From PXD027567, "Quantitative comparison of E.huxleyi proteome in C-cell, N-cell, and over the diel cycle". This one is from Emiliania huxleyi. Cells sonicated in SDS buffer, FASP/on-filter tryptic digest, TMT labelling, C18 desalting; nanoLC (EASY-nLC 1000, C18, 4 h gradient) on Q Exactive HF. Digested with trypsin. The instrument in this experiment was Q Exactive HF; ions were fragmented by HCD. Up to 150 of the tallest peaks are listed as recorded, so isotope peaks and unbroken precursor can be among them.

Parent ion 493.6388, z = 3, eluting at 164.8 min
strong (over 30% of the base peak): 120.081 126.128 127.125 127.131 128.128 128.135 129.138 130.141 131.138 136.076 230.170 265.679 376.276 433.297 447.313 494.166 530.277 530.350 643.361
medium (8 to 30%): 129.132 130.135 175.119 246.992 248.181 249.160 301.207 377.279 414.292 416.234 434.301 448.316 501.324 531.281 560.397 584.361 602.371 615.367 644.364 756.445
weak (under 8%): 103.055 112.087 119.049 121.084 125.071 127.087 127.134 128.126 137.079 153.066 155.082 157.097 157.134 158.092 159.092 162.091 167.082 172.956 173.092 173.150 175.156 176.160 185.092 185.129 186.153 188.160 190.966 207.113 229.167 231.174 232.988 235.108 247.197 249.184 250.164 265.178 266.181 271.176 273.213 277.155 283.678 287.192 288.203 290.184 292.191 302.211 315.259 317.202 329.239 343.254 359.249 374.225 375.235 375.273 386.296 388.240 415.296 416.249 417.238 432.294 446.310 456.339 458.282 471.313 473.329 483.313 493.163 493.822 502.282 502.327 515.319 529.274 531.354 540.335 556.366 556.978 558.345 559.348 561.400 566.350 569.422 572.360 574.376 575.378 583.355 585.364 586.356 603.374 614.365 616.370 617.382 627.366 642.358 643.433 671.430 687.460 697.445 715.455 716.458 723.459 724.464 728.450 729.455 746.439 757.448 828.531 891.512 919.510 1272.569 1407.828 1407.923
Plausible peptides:
* [TMT6plex]-GENLLYLAK[TMT6plex] - near certain, 99%
Modified residues: a TMT 6/10/11-plex tag on the N-terminus and a TMT 6/10/11-plex tag on K9
Elemental formula: C63[13C]8H117N13[15N]2O18
Calculated monoisotopic mass: 1477.8910 Da
Precursor error: +2.4 ppm
Explained intensity: 56%
Bonds covered: 8 of 8
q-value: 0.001
Species: Emiliania huxleyi
Peak identities: 126.128 is reporter; 127.125 is reporter; 127.131 is reporter; 127.134 is reporter; 128.126 is reporter; 128.128 is reporter; 128.135 is reporter; 129.132 is reporter; 129.138 is reporter; 130.135 is reporter; 130.141 is reporter; 131.138 is reporter; 136.076 is Imm-Y; 137.079 is Imm-Y 13C; 230.170 is intact tag; 231.174 is intact tag 13C; 287.192 is b1; 359.249 is y1-NH3; 376.276 is y1; 377.279 is y1 13C; 388.240 is a2; 416.234 is b2; 417.238 is b2 13C; 447.313 is y2; 448.316 is y2 13C; 502.282 is a3; 530.277 is b3; 531.281 is b3 13C; 560.397 is y3; 561.400 is y3 13C; 615.367 is a4; 616.370 is a4 13C; 643.361 is b4; 644.364 is b4 13C; 723.459 is y4; 724.464 is y4 13C; 728.450 is a5; 729.455 is a5 13C; 756.445 is b5; 757.448 is b5 13C; 891.512 is a6; 919.510 is b6